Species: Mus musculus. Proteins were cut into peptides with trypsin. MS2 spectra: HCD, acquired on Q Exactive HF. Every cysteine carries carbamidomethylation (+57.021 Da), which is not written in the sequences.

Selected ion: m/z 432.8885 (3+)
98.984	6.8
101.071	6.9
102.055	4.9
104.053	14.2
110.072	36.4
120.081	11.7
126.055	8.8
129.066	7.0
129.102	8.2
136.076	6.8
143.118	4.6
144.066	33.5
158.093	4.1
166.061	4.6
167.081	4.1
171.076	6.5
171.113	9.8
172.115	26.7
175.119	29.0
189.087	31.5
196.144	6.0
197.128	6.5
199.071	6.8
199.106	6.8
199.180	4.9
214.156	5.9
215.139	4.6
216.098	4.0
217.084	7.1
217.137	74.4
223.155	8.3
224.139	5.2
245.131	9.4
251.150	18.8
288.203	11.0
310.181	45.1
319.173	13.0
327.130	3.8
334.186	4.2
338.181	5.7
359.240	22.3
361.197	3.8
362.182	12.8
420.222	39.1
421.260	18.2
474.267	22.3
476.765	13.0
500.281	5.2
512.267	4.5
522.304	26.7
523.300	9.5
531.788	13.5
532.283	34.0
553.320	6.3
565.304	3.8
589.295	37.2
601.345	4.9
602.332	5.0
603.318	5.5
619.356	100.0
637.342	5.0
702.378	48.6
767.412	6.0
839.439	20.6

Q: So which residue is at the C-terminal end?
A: Arginine, written R.

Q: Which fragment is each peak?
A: y1 +R (175.119), y2 +L (288.203), y3 +A (359.240), y4 +D (474.267), y5 +D (589.295), y6 +L (702.378), y7 +H (839.439), y7++ (420.222), y8++ +L (476.765), b2 +DT (217.084), y1-NH3 (158.093), y9-H2O++ (531.788), y9-NH3++ (532.283), b2-H2O (199.071), b3-H2O (327.130), a2 (189.087), immonium Q (101.071), immonium H (110.072)

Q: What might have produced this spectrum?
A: DTQLHLDDALR
Estimated confidence: 99%

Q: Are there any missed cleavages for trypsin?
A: None were missed.

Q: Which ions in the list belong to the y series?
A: y1, y2, y3, y4, y5, y6, y7 and y8.

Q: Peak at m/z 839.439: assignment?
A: The m/z 839.439 peak is y7, meaning the last 7 residues (HLDDALR), charge 1+.

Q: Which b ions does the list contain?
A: b2.